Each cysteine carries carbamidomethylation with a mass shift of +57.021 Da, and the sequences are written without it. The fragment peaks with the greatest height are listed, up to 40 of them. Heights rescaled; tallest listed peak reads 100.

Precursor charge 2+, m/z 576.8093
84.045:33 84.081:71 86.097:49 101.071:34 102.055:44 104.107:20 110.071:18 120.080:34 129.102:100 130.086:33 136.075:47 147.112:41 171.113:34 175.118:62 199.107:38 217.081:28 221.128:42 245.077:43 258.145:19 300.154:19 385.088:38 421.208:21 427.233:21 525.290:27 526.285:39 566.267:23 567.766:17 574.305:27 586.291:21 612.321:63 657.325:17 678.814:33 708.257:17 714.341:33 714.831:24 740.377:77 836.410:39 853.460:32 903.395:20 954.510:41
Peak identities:
  175.12 y1
  525.29 y4
  612.32 y5
  740.38 y6
  853.46 y7
  427.23 y7^2
  954.51 y8
  526.29 y9^2
  199.11 b2
  300.15 b3
  171.11 a2
  84.05 immonium Q-NH3
  86.10 immonium L/I
  101.07 immonium Q
  110.07 immonium H
Rank 1: TPTLQSHNVR
Assignment confidence: 99%
PTMs: none
Formula: C48H81N17O16
Theoretical neutral mass: 1151.6047 Da
Error: -0.6 ppm
Share of listed intensity explained: 41%
From protein: ATP synthase complex subunit 8 (ATP8, Q6IYH4)
Protein positions: 41-50
Organism: Macaca mulatta
Neutral mass: 1151.604 Da
Stretches of unproven order: H7-V9

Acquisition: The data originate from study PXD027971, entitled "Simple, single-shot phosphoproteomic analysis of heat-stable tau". Organisms in this study: Macaca mulatta and Rattus norvegicus. Recorded for this sample: material: dorsolateral prefrontal cortex; time: 19.5 years of age; age group: aged, low tau phosphorylation; extract: heat-stable fraction, total lysate (unenriched). The proteins underwent trypsin digestion. The instrument was Q Exactive.